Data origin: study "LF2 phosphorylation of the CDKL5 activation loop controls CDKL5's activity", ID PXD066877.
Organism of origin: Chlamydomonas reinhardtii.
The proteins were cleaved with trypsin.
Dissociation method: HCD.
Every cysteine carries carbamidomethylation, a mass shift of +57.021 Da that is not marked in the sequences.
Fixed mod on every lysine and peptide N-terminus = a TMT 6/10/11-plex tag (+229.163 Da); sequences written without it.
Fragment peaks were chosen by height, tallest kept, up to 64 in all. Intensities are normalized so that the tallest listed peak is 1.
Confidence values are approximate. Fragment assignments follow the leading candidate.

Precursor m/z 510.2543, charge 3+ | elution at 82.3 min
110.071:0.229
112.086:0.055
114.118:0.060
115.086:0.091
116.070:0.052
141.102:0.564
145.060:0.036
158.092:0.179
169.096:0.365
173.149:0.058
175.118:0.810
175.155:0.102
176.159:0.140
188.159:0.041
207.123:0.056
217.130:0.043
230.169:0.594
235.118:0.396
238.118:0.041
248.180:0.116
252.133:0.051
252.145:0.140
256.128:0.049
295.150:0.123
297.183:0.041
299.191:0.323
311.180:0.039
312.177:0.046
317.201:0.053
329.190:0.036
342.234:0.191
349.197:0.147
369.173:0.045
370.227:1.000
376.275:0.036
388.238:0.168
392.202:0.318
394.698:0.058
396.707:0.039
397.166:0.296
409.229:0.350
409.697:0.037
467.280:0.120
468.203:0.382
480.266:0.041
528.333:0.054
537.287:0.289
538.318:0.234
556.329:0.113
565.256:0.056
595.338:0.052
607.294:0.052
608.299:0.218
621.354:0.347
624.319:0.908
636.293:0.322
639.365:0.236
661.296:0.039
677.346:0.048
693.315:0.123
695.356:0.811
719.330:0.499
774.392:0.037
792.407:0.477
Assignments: 110.071 = immonium H; 112.086 = immonium R-NH3; 141.102 = int. AP-CO; 145.060 = int. SG; 158.092 = y1-NH3; 169.096 = int. AP; 175.118 = y1; 207.123 = int. PH-CO; 230.169 = whole tag; 235.118 = int. PH; 238.118 = int. PAS-H2O; 256.128 = int. PAS; 295.150 = y2-NH3; 312.177 = y2; 369.173 = a1; 370.227 = b2-H3PO4; 392.202 = y3-NH3; 396.707 = y8++; 397.166 = b1; 409.229 = y3; 467.280 = b3-H3PO4; 468.203 = b2; 480.266 = y4; 537.287 = y5; 538.318 = b4-H3PO4; 565.256 = b3; 607.294 = y6-NH3; 608.299 = a4; 624.319 = y6; 636.293 = b4; 639.365 = b5-H3PO4; 677.346 = y7-H2O; 695.356 = y7; 719.330 = b5-H2O; 774.392 = y8-H2O; 792.407 = y8
Assignment: S[Phospho]APATPASGAPHR (99%)
Modified residues: phosphorylation on S1; Chemical formula: C59[13C]4H103N19[15N]O22P; Intensity explained: 79%; Bonds covered: 12 of 12; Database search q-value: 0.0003; Organism: Chlamydomonas reinhardtii; Observed mass: 1527.741 Da; Order not fixed by the main ion series: none